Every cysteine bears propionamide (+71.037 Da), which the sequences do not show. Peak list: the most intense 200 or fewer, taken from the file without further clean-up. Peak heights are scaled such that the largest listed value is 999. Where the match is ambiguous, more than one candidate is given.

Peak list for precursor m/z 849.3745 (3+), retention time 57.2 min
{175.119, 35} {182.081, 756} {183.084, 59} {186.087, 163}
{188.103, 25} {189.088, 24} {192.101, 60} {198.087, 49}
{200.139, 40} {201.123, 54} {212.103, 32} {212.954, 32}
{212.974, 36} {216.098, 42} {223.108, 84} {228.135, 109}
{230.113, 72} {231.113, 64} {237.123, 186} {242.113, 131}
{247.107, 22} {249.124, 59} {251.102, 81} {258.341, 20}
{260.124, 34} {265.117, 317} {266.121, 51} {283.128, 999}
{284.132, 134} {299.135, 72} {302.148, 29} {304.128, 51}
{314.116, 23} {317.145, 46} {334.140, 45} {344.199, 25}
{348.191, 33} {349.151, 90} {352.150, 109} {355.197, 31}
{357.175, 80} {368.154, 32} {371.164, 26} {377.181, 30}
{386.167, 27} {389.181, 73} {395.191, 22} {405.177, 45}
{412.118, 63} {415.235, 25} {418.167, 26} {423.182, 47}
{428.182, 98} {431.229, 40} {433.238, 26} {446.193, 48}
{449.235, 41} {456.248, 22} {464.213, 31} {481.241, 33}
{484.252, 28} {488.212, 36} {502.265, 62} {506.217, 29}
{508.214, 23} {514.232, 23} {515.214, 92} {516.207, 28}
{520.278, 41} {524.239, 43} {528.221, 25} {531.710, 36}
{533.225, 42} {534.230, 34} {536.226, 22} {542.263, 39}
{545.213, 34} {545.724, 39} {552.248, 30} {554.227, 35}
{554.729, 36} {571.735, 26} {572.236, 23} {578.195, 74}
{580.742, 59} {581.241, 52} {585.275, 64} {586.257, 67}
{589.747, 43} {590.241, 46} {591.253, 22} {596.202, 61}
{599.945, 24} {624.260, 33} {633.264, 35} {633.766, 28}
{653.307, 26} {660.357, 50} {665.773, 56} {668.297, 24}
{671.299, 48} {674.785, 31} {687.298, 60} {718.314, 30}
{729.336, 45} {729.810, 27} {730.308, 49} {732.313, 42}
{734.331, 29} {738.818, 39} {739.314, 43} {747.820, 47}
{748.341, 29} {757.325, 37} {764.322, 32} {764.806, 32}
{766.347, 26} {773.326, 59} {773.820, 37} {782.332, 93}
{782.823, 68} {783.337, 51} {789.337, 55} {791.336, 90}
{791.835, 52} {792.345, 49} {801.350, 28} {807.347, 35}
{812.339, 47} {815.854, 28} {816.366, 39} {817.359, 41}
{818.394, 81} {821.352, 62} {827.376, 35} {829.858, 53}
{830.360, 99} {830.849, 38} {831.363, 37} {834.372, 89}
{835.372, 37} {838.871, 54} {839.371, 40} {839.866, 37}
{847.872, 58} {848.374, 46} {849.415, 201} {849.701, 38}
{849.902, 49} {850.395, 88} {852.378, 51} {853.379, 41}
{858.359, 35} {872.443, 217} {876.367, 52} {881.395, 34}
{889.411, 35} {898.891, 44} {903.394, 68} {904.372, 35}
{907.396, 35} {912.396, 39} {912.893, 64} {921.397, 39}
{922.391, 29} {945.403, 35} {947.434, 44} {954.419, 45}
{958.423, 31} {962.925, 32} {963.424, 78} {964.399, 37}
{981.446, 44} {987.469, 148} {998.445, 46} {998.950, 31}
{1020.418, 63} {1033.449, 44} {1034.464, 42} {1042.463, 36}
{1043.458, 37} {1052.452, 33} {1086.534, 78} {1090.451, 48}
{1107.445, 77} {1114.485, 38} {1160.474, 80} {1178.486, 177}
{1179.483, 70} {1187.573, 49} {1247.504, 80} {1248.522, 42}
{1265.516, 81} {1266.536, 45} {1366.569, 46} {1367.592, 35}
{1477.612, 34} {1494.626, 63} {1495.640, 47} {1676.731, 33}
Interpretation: GQYVHM[Oxidation]GSSGSASTQSLFTASYTY [secure, 99%]
Modifications: oxidation on M6; Theoretical neutral mass: 2545.1067 Da; Matched intensity: 56%; Order taken from the database: G1-Q2, V4-H5, S9-G10, F18-A20
Matched peaks: 182.081 is y1, 283.128 is y2, 446.193 is y3, 533.225 is y4, 852.378 is y7, 186.087 is b2, 349.151 is b3, 585.275 is b5, 732.313 is b6, 789.337 is b7, 876.367 is b8, 1020.418 is b10, 1107.445 is b11, 554.227 is b11++, 1178.486 is b12, 589.747 is b12++, 1265.516 is b13, 633.264 is b13++, 1366.569 is b14, 1494.626 is b15, 747.820 is b15++, 791.336 is b16++, 265.117 is y2-H2O, 428.182 is y3-H2O, 515.214 is y4-H2O, 586.257 is y5-H2O, 687.298 is y6-H2O, 834.372 is y7-H2O, 386.167 is b7-H2O++, 858.359 is b8-H2O, 1043.458 is b11-CH4SO, 1114.485 is b12-CH4SO, 1160.474 is b12-H2O, 580.742 is b12-H2O++, 1247.504 is b13-H2O, 624.260 is b13-H2O++, 674.785 is b14-H2O++, 1477.612 is b15-NH3, 738.818 is b15-H2O++, 739.314 is b15-NH3++, 782.332 is b16-H2O++, 782.823 is b16-NH3++, 1676.731 is b17-H2O, 838.871 is b17-H2O++, 912.396 is b18-H2O++, 912.893 is b18-NH3++, 962.925 is b19-H2O++, 963.424 is b19-NH3++, 998.445 is b20-H2O++, 1042.463 is b21-NH3++, 848.374 is a8, 188.103 is internal-QS-CO, 189.088 is internal-ST, 198.087 is internal-QS-H2O, 201.123 is internal-SL, 212.103 is internal-TQ-H2O, 216.098 is internal-QS, 223.108 is internal-SY-CO, 230.113 is internal-TQ, 231.113 is internal-FT-H2O, 242.113 is internal-AST-H2O, 249.124 is internal-FT, 251.102 is internal-SY, 260.124 is internal-AST, 299.135 is internal-STQ-H2O, 317.145 is internal-STQ, 334.140 is internal-SYT-H2O, 348.191 is internal-SLF, 352.150 is internal-SYT, 183.084 is y1 iso1, 266.121 is y2-H2O iso1, 284.132 is y2 iso1, 554.729 is b11++ iso1, 581.241 is b12-H2O++ iso1, 633.766 is b13++ iso1, 791.835 is b16++ iso1, 835.372 is y7-H2O iso1, 839.371 is b17-H2O++ iso1, 839.866 is b17-H2O++ iso2, 853.379 is y7 iso1, 998.950 is b20-H2O++ iso1, 1179.483 is b12 iso1, 1495.640 is b15 iso1

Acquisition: The specimen is from Bos taurus. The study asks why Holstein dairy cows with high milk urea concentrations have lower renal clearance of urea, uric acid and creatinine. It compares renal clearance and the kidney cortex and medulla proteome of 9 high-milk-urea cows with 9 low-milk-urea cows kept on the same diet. The sample: strain: German Holstein; material: kidney cortex and medulla; medium: total mixed ration, 15% crude protein. The digestion used trypsin. The spectra were recorded on Q Exactive HF.